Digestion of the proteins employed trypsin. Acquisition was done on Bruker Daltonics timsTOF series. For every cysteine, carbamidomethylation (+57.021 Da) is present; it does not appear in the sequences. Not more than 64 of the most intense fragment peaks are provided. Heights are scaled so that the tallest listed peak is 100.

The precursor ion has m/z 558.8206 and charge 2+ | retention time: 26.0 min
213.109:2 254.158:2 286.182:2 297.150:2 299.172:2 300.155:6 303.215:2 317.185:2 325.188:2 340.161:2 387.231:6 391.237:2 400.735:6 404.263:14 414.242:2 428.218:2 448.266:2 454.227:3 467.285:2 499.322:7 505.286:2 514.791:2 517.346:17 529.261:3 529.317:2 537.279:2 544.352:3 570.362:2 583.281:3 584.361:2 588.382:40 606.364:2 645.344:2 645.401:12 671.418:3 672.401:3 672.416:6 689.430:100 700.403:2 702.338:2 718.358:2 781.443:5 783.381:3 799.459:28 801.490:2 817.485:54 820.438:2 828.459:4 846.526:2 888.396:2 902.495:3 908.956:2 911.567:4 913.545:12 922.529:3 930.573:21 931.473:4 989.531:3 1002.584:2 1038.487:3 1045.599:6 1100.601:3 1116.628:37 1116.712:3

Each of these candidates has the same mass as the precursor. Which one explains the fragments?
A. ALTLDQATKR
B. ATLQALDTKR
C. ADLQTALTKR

ADLQTALTKR, candidate C.

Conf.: 99%
Fragment ions:
300.155: b3
303.215: y2
387.231: y3-17
400.735: y7-17^2
404.263: y3
428.218: b4
514.791: y9-17^2
517.346: y4
529.261: b5
588.382: y5
671.418: y6-18
672.401: y6-17
689.430: y6
817.485: y7
913.545: y8-17
930.573: y8
1045.599: y9